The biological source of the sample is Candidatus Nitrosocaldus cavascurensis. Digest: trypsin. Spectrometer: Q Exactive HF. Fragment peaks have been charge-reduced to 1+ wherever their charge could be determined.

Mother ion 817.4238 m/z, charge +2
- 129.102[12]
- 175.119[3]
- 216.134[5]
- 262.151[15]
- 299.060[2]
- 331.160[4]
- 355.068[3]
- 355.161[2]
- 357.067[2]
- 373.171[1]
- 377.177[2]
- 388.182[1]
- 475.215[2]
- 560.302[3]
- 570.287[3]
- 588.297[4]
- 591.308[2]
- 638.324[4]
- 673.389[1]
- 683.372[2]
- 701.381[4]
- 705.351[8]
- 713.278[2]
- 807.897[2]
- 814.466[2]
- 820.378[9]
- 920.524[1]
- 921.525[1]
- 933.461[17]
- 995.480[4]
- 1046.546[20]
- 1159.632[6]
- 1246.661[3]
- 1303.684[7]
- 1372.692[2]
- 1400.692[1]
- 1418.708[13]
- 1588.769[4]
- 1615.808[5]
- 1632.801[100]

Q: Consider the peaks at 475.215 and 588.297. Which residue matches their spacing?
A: For a gap of 113.082, the match is leucine or isoleucine (L/I), with residue mass 113.084.

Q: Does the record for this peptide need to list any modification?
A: Nope.

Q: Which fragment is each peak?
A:
y1 175.119
b2 216.134
y2 262.151
b3 331.160
int(DGSI) 373.171
y3 377.177
b4 388.182
b5 475.215
a6 560.302
b6-H2O 570.287
b6 588.297
y5 591.308
a7 673.389
b7-H2O 683.372
b7 701.381
y6 705.351
b8 814.466
y7 820.378
y8 933.461
y9 1046.546
y10 1159.632
y11 1246.661
y12 1303.684
b13 1372.692
y13-H2O 1400.692
y13 1418.708

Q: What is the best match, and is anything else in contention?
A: SKDGSIILDNTLDSR
Probability correct: 99%

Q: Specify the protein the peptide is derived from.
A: V-type proton ATPase subunit E (atpE, A0A2K5ANP8), residues 170 to 184.

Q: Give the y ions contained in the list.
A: y1, y2, y3, y5, y6, y7, y8, y9, y10, y11, y12 and y13.

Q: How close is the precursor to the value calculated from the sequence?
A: Referenced to the computed m/z of 817.4232, the error is +0.7 ppm.

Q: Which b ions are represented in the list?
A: b2, b3, b4, b5, b6, b7, b8 and b13.